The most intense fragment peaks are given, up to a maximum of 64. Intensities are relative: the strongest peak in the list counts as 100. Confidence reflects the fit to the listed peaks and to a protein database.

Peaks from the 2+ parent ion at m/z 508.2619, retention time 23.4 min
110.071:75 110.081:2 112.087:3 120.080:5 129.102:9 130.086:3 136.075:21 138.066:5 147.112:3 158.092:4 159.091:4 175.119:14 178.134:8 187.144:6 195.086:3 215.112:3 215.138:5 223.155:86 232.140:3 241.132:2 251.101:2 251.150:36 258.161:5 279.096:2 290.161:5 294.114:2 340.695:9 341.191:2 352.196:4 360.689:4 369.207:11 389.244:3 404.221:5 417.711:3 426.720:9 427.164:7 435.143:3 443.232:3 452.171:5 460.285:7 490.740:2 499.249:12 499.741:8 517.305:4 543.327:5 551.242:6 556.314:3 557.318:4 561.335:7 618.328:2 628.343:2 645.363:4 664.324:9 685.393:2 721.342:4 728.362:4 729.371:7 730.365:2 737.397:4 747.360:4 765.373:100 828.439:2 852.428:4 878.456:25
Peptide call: HITLVC(mmts)AGR [very strong, 99%]
Chemical formula: C42H74N14O11S2 | Calculated monoisotopic mass: 1014.5103 Da | Error: -1.0 ppm | Matched intensity: 63% | Backbone bonds with an ion: 7 of 8 | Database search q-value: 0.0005 | Neutral mass: 1014.509 Da
Peak identities: 110.071: imm H | 112.087: imm R-NH3 | 158.092: y1-NH3 | 175.119: y1 | 187.144: internal IT-CO | 215.112: y2-NH3 | 215.138: internal IT | 223.155: a2 | 232.140: y2 | 251.150: b2 | 352.196: b3 | 435.143: y4-NH3 | 452.171: y4 | 551.242: y5 | 664.324: y6 | 747.360: y7-H2O | 765.373: y7 | 878.456: y8

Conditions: Digestion was done with trypsin. For these measurements the instrument was Orbitrap Exploris 480 and fragmentation was done by HCD.